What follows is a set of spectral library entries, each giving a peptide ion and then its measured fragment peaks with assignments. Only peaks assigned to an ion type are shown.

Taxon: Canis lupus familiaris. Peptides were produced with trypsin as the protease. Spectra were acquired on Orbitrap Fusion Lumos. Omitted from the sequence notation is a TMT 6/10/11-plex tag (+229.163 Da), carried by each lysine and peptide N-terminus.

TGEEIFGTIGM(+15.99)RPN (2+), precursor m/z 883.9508
m/z 230.113 I 18 = y2
m/z 230.170 I 27 = cleaved tag
m/z 303.223 I 6 = a1
m/z 331.218 I 8 = b1
m/z 386.214 I 6 = y3
m/z 489.286 I 5 = a3
m/z 517.281 I 7 = b3
m/z 526.270 I 5 = y5-CH4SO
m/z 618.328 I 10 = a4
m/z 646.324 I 24 = b4
m/z 731.414 I 10 = a5
m/z 759.409 I 21 = b5
m/z 851.952 I 100 = prec-CH4SO 2+
m/z 874.937 I 4 = prec-H2O 2+
m/z 875.439 I 9 = prec-NH3 2+
m/z 878.487 I 11 = a6
m/z 906.478 I 11 = b6
m/z 944.493 I 6 = y9-CH4SO
m/z 963.502 I 8 = b7
m/z 1046.539 I 6 = b8-H2O
m/z 1057.577 I 6 = y10-CH4SO
m/z 1064.545 I 16 = b8
m/z 1234.653 I 6 = b10
m/z 1372.688 I 6 = y13-CH4SO
Confidence: 99%

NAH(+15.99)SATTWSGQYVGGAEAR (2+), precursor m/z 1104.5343
m/z 158.092 I 13 = y1-NH3
m/z 175.118 I 64 = y1
m/z 229.130 I 11 = y2-NH3
m/z 230.170 I 95 = cleaved tag
m/z 246.156 I 94 = y2
m/z 273.119 I 14 = internal-SGQ
m/z 315.130 I 20 = internal-GGAE
m/z 316.217 I 17 = a1
m/z 344.212 I 69 = b1
m/z 349.150 I 10 = internal-GQY
m/z 358.171 I 15 = y3-NH3
m/z 375.197 I 11 = y3
m/z 387.255 I 32 = a2
m/z 415.250 I 48 = b2
m/z 446.235 I 11 = y4
m/z 503.258 I 16 = y5
m/z 543.253 I 20 = y6-NH3
m/z 560.278 I 76 = y6
m/z 568.304 I 49 = b3
m/z 627.342 I 28 = a4
m/z 642.319 I 10 = y7-NH3
m/z 655.336 I 24 = b4
m/z 659.348 I 31 = y7
m/z 698.378 I 44 = a5
m/z 726.373 I 38 = b5
m/z 766.362 I 9 = b12-H2O 2+
m/z 775.362 I 8 = b12 2+
m/z 799.427 I 24 = a6
m/z 805.383 I 14 = y8-NH3
m/z 809.414 I 19 = b6-H2O
m/z 822.413 I 44 = y8
m/z 827.422 I 59 = b6
m/z 900.474 I 18 = a7
m/z 910.460 I 40 = b7-H2O
m/z 928.469 I 64 = b7
m/z 950.472 I 14 = y9
m/z 1007.491 I 51 = y10
m/z 1086.552 I 41 = a8
m/z 1094.522 I 100 = y11
m/z 1114.545 I 22 = b8
m/z 1173.584 I 13 = a9
m/z 1183.569 I 17 = b9-H2O
m/z 1201.584 I 15 = b9
m/z 1280.602 I 64 = y12
m/z 1363.640 I 9 = y13-H2O
m/z 1381.650 I 58 = y13
m/z 1386.658 I 49 = b11
m/z 1482.701 I 37 = y14
m/z 1521.725 I 13 = a12
m/z 1549.720 I 19 = b12
m/z 1553.736 I 30 = y15
m/z 1640.764 I 33 = y16
m/z 1648.793 I 13 = b13
m/z 1776.801 I 29 = y17-NH3
m/z 1793.828 I 18 = y17
m/z 1864.859 I 33 = y18
m/z 1962.919 I 12 = b17
Confidence: 90%

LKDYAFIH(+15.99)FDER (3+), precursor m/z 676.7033
m/z 110.072 I 4 = immonium H
m/z 120.081 I 8 = immonium F
m/z 175.118 I 29 = y1
m/z 230.170 I 36 = cleaved tag
m/z 286.151 I 7 = y2-H2O
m/z 304.161 I 100 = y2
m/z 315.259 I 10 = a1
m/z 343.254 I 10 = b1
m/z 489.804 I 12 = b4 2+
m/z 655.404 I 8 = b7 2+
m/z 731.926 I 17 = b8 2+
m/z 805.459 I 8 = b9 2+
m/z 815.539 I 56 = b3
m/z 979.461 I 8 = y7
m/z 1049.640 I 33 = b5
m/z 1050.503 I 9 = y8
m/z 1196.708 I 22 = b6
m/z 1213.563 I 24 = y9
m/z 1724.940 I 34 = b10
Confidence: 90%

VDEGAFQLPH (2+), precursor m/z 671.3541
m/z 110.071 I 13 = immonium H
m/z 120.081 I 11 = immonium F
m/z 156.076 I 37 = y1
m/z 230.170 I 45 = cleaved tag
m/z 235.119 I 60 = y2-H2O
m/z 253.129 I 60 = y2
m/z 301.245 I 8 = a1
m/z 329.238 I 8 = b1
m/z 444.266 I 14 = b2
m/z 573.306 I 12 = b3
m/z 630.330 I 13 = b4
m/z 673.371 I 8 = a5
m/z 701.368 I 52 = b5
m/z 820.440 I 12 = a6
m/z 848.436 I 53 = b6
m/z 976.494 I 100 = b7
m/z 1089.581 I 12 = b8
Confidence: 99%

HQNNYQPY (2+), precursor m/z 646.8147
m/z 136.076 I 19 = immonium Y
m/z 182.081 I 17 = y1
m/z 230.170 I 42 = cleaved tag
m/z 279.134 I 100 = y2
m/z 339.235 I 16 = a1
m/z 353.678 I 30 = b4-NH3 2+
m/z 362.191 I 69 = b4 2+
m/z 367.229 I 44 = b1
m/z 443.723 I 42 = b5 2+
m/z 495.288 I 29 = b2
m/z 609.329 I 22 = b3
m/z 695.377 I 13 = a4
m/z 723.375 I 77 = b4
m/z 858.444 I 46 = a5
m/z 886.440 I 72 = b5
m/z 986.502 I 18 = a6
m/z 1014.498 I 34 = b6
Confidence: 99%